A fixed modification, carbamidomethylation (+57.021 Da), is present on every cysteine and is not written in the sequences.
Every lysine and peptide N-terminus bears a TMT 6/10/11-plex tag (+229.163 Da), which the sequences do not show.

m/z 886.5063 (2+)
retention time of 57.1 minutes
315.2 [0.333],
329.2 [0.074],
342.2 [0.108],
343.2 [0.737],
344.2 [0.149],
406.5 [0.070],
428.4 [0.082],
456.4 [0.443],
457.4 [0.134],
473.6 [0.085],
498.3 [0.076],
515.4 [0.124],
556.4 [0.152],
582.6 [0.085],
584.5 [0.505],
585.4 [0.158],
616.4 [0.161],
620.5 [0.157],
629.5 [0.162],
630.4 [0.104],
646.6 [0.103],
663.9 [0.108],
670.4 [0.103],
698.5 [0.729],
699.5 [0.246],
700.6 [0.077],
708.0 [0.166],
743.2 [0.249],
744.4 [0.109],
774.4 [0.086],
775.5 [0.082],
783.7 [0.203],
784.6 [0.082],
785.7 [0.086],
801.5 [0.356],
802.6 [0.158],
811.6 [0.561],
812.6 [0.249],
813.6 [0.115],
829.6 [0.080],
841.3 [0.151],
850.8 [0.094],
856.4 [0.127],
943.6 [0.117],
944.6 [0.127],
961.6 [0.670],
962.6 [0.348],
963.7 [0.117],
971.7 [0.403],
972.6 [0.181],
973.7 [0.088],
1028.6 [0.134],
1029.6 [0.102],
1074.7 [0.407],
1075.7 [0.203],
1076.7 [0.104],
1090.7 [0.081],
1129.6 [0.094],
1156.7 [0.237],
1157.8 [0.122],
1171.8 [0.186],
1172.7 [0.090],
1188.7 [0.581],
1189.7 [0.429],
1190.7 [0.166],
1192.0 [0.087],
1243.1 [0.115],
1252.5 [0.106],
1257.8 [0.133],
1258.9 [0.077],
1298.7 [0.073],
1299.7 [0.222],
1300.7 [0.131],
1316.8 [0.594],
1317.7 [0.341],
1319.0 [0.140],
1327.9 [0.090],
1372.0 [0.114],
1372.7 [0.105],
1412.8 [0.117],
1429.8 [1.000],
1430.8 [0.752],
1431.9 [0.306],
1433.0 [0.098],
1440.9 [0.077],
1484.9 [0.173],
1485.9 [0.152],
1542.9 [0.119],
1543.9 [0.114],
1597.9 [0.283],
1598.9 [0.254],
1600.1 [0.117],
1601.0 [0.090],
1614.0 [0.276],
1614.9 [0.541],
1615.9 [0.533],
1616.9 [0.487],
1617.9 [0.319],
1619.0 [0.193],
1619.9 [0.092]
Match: ILQNLCGQTNIIR
Match probability: 99%
Formula: C73[13C]4H135N22[15N]O22S
Calculated monoisotopic mass: 1770.9977 Da
Error: +0.2 ppm
Share of listed intensity explained: 63%
Backbone bonds with an ion: 11 of 12
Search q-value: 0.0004
Protein's organism: Pelagomonas calceolata
Observed mass: 1770.998 Da
Peak identities:
* 515.4 = y4
* 616.4 = y5
* 744.4 = y6
* 801.5 = y7
* 961.6 = y8
* 1074.7 = y9
* 1188.7 = y10
* 1316.8 = y11
* 1429.8 = y12
* 343.2 = b1
* 456.4 = b2
* 584.5 = b3
* 698.5 = b4
* 811.6 = b5
* 971.7 = b6
* 1028.6 = b7
* 1156.7 = b8
* 1257.8 = b9
* 1484.9 = b11
* 1597.9 = b12
* 498.3 = y4-NH3
* 1298.7 = y11-H2O
* 1299.7 = y11-NH3
* 1412.8 = y12-NH3
* 315.2 = a1
* 428.4 = a2
* 556.4 = a3
* 670.4 = a4
* 943.6 = a6 or y8-H2O
* 457.4 = b2 isotope
* 585.4 = b3 isotope
* 699.5 = b4 isotope
* 802.6 = y7 isotope
* 812.6 = b5 isotope
* 962.6 = y8 isotope
* 972.6 = b6 isotope
* 1029.6 = b7 isotope
* 1075.7 = y9 isotope
* 1157.8 = b8 isotope
* 1189.7 = y10 isotope
* 1258.9 = b9 isotope
* 1300.7 = y11-NH3 isotope
* 1317.7 = y11 isotope
* 1430.8 = y12 isotope
* 1485.9 = b11 isotope
* 1598.9 = b12 isotope

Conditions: Sample: Pelagomonas calceolata. Sample conditions: strain: CCMP1756; material: cells; medium: Aquil synthetic seawater; mixed conditions: iron replete, deplete and resupply at high and low light, day and night, plus pooled reference; fraction: 9. The protein sample was treated with trypsin for digestion. Acquisition details: instrument LTQ Orbitrap Velos, fragmentation CID. Fragment tolerance: 0.5 m/z.